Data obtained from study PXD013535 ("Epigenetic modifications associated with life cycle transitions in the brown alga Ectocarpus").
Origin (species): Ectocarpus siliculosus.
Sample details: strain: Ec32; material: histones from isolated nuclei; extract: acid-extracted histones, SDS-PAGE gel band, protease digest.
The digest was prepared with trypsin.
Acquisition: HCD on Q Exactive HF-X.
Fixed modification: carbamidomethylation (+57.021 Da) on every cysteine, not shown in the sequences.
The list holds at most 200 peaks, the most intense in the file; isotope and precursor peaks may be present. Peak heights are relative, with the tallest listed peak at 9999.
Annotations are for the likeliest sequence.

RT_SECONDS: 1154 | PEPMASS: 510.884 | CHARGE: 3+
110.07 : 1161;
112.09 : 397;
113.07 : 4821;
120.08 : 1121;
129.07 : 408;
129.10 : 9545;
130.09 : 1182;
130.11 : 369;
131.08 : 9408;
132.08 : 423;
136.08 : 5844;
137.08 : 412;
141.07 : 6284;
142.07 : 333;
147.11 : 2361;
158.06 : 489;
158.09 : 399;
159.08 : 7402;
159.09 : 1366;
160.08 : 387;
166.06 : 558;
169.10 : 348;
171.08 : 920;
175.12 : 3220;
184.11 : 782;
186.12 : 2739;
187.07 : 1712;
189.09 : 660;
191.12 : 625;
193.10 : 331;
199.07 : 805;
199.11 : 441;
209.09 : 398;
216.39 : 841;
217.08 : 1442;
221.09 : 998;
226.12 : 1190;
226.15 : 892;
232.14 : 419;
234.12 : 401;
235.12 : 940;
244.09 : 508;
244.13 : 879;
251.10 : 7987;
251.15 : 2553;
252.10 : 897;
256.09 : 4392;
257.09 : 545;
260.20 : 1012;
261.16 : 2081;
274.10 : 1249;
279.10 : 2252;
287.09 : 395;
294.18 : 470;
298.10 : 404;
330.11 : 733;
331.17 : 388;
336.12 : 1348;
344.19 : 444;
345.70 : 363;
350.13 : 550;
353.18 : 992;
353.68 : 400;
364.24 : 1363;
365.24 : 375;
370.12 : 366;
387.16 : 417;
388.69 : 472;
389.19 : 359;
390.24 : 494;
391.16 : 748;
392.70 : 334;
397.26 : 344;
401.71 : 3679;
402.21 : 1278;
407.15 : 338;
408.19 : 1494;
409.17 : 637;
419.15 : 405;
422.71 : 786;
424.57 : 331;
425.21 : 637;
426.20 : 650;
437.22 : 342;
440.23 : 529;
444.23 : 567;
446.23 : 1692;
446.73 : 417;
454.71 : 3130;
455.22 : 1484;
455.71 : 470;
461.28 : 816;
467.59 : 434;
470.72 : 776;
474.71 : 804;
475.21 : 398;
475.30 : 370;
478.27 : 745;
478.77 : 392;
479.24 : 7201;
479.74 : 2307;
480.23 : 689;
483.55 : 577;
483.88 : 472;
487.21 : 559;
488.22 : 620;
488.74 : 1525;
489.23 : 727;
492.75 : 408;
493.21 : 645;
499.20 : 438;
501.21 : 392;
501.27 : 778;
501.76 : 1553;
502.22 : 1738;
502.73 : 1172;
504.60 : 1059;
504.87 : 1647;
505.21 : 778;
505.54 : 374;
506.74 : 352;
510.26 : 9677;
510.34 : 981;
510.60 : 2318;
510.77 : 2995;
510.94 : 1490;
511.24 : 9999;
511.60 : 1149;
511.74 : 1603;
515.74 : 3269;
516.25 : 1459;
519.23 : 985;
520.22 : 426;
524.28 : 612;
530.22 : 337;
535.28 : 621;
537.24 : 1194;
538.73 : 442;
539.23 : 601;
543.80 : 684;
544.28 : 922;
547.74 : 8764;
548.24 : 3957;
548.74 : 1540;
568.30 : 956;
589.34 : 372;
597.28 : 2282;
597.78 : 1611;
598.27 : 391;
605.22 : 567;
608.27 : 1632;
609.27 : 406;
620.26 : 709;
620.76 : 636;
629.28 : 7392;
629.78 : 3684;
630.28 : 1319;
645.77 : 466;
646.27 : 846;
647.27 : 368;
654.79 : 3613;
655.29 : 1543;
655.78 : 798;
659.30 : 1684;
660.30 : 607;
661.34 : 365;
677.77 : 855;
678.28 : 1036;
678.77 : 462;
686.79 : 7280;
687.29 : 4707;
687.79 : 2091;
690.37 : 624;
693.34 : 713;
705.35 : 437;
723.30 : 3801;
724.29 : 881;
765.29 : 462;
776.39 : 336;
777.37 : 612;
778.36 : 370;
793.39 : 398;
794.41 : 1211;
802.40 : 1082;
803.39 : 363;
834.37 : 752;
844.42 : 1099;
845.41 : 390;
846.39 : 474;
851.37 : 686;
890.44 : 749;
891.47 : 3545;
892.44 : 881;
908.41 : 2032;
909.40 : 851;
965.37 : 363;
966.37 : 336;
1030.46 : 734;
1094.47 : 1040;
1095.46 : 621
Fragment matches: 147.11 [y1+], 261.16 [y2+], 131.08 [y2++], 408.19 [y3+], 537.24 [y4+], 608.27 [y5+], 723.30 [y6+], 426.20 [y7++], 908.41 [y8+], 454.71 [y8++], 519.23 [y9++], 547.74 [y10++], 629.28 [y11++], 686.79 [y12++], 159.08 [b2+], 274.10 [b3+], 129.10 [y1-H2O+], 130.09 [y1-NH3+], 244.13 [y2-NH3+], 659.30 [y6-CH4SO+], 834.37 [y7-NH3+], 844.42 [y8-CH4SO+], 515.74 [y10-CH4SO++], 538.73 [y10-H2O++], 539.23 [y10-NH3++], 597.28 [y11-CH4SO++], 654.79 [y12-CH4SO++], 678.28 [y12-NH3++], 141.07 [b2-H2O+], 256.09 [b3-H2O+], 419.15 [b4-H2O+], 605.22 [b6-H2O+], 505.21 [parent-NH3+++], 186.12 [int. GK], 187.07 [int. GE], 189.09 [int. TD-CO], 193.10 [int. YG-CO], 199.07 [int. TD-H2O], 217.08 [int. TD], 221.09 [int. YG], 244.09 [int. GEG], 251.10 [int. DY-CO], 279.10 [int. DY], 336.12 [int. DYG], 136.08 [immonium Y], 130.11 [y1-H2O+ 13C], 137.08 [immonium Y 13C], 142.07 [b2-H2O+ 13C], 160.08 [b2+ 13C], 252.10 [int. DY-CO 13C], 257.09 [b3-H2O+ 13C], 455.22 [y8++ 13C], 516.25 [y10-CH4SO++ 13C], 548.24 [y10++ 13C], 548.74 [y10++ 13C2], 597.78 [y11-CH4SO++ 13C], 629.78 [y11++ 13C], 630.28 [y11++ 13C2], 655.29 [y12-CH4SO++ 13C], 687.29 [y12++ 13C], 687.79 [y12++ 13C2]
What it could be:
1) GTDYGEGKDAEM[+15.9949]NK, 0.99
Calculated monoisotopic mass: 1529.6304 Da
Explained intensity: 52%
Source protein: Phosphoadenylyl-sulfate reductase (Thioredoxin) (Esi_0274_0029, D7FUM6)
Neutral mass: 1529.630 Da
Residues whose order the peaks leave open: G1-T2